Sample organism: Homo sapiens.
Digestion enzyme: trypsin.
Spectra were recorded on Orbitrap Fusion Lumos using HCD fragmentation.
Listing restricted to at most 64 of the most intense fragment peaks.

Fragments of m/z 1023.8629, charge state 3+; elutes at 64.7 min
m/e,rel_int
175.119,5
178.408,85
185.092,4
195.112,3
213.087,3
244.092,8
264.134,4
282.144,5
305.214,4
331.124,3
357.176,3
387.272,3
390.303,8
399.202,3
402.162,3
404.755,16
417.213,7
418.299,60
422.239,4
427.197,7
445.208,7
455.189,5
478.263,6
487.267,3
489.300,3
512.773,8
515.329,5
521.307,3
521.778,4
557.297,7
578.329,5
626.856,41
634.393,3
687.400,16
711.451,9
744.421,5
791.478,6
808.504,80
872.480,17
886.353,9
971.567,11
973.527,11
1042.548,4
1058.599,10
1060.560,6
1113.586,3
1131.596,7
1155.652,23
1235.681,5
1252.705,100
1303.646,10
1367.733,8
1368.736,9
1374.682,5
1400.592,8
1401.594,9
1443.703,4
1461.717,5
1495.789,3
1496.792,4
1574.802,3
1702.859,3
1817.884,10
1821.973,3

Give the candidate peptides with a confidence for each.
  [TMTpro]-LPGDGQTSAGDASLQDPPSYPPVQVIR: 99%

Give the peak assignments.
175.12: y1, 185.09: internal-PS, 195.11: internal-PP, 213.09: internal-DP, 244.09: internal-QD, 264.13: internal-PPS-H2O, 282.14: internal-PPS, 305.21: cleaved tag, 331.12: internal-SAGD, 357.18: internal-LQD, 387.27: y3, 390.30: a1, 402.16: internal-DGQT, 404.76: y7^2+, 418.30: b1, 422.24: internal-PPVQ, 445.21: internal-PPSY, 455.19: internal-PGDGQ, 515.33: y4, 521.31: internal-PPVQV, 578.33: y10^2+, 626.86: y11^2+, 634.39: internal-PPVQVI, 687.40: b4, 711.45: y6, 744.42: b5, 791.48: y7-NH3, 808.50: y7, 872.48: b6, 971.57: y8, 973.53: b7, 1042.55: b8-H2O, 1058.60: y9, 1060.56: b8, 1113.59: b9-H2O, 1131.60: b9, 1155.65: y10, 1235.68: y11-NH3, 1252.71: y11, 1303.65: b11, 1367.73: y12, 1368.74: y12 isotope, 1374.68: b12, 1443.70: b13-H2O, 1461.72: b13, 1495.79: y13, 1496.79: y13 isotope, 1574.80: b14, 1702.86: b15, 1817.88: b16